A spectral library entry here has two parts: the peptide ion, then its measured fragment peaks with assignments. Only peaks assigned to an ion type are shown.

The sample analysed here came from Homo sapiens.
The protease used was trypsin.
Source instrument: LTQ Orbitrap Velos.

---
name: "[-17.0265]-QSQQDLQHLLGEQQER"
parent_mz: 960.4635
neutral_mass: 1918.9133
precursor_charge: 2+
peaks:
  - [171.076, 84, "a2"]
  - [175.118, 449, "y1"]
  - [257.125, 113, "internal-QQ"]
  - [309.120, 443, "b3-H2O"]
  - [327.128, 205, "b3"]
  - [553.189, 145, "b5-NH3"]
  - [560.280, 412, "y4"]
  - [570.216, 999, "b5"]
  - [746.344, 676, "y6"]
  - [859.428, 729, "y7"]
  - [972.513, 671, "y8"]
  - [1109.563, 589, "y9"]
  - [1220.611, 232, "y10-NH3"]
Confidence: 99%